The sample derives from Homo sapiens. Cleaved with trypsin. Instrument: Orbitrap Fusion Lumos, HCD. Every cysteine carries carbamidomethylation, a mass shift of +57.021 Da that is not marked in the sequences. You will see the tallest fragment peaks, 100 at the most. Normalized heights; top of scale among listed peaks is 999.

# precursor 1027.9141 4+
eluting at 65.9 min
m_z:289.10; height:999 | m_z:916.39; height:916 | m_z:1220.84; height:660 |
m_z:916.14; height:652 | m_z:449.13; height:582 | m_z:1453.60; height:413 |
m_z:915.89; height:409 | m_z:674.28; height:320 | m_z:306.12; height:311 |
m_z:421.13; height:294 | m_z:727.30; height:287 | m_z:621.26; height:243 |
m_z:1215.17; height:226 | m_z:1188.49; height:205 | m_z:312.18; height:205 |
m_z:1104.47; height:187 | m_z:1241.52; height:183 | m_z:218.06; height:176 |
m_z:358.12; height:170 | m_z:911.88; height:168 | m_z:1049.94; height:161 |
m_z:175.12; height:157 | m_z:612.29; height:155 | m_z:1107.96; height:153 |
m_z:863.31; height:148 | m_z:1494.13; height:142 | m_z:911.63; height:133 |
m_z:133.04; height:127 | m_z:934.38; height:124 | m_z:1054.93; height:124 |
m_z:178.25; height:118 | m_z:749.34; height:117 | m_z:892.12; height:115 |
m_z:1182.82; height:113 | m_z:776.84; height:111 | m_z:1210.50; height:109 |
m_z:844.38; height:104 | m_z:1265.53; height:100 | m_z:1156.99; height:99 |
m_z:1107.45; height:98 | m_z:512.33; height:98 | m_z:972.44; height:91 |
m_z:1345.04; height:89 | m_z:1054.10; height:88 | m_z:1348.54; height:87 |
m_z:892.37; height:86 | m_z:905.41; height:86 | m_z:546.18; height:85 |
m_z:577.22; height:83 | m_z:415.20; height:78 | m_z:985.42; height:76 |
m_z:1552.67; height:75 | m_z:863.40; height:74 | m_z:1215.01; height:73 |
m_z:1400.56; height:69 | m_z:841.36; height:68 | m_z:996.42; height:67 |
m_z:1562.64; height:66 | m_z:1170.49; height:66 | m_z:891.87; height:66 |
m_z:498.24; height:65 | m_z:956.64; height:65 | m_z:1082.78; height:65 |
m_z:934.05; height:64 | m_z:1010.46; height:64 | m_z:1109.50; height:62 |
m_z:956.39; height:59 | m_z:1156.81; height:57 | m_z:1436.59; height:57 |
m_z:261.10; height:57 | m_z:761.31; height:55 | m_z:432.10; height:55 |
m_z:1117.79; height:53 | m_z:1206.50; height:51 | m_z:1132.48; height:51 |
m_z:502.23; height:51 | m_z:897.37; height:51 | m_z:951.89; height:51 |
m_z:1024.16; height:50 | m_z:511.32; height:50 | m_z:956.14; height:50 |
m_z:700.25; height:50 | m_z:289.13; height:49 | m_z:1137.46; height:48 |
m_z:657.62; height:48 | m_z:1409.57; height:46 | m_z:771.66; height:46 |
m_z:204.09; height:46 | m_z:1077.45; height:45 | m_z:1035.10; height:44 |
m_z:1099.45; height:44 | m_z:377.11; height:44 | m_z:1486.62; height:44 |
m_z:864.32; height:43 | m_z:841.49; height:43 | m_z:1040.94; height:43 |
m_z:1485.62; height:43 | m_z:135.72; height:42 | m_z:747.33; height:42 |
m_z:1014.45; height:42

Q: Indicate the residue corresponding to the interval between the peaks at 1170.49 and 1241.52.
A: It works out to 71.03, which fits alanine (A) (residue mass 71.04).

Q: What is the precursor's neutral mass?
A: 4107.627 Da, from (m/z − 1.00728) × 4.

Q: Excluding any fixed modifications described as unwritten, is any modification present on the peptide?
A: Yes. The peptide carries the following: deamidation on N11.

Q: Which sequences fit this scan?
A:
  CGACPPGYSGN(+0.98)GIQCTDVDECKEVPDACFNHNGEHR | 0.85
  CGACPPGYSGNGIQ(+0.98)CTDVDECKEVPDACFNHNGEHR | 0.05

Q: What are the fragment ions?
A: 175.12 is y1; 312.18 is y2; 498.24 is y4; 612.29 is y5; 749.34 is y6; 1010.46 is y8; 1170.49 is y9; 1241.52 is y10; 621.26 is y10(2+); 1453.60 is y12; 727.30 is y12(2+); 1552.67 is y13; 776.84 is y13(2+); 841.36 is y14(2+); 905.41 is y15(2+); 985.42 is y16(2+); 1049.94 is y17(2+); 1107.45 is y18(2+); 1156.99 is y19(2+); 771.66 is y19(3+); 1345.04 is y22(2+); 1494.13 is y25(2+); 996.42 is y25(3+); 1082.78 is y28(3+); 1188.49 is y31(3+); 1220.84 is y32(3+); 218.06 is b2; 289.10 is b3; 449.13 is b4; 546.18 is b5; 700.25 is b7; 1436.59 is y12-17; 1040.94 is y17-18(2+); 1400.56 is y23-17(2+); 1485.62 is y25-17(2+); 133.04 is a1; 261.10 is a3; 421.13 is a4; 289.13 is int(CK); 377.11 is int(CTD); 415.20 is int(PPGY); 502.23 is int(PPGYS); 577.22 is int(PGYSGN(+0.98)); 1107.96 is y18(2+) M+1

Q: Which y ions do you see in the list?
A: y1, y2, y4, y5, y6, y8, y9, y10, y12, y13, y14, y15, y16, y17, y18, y19, y22, y25, y28, y31 and y32.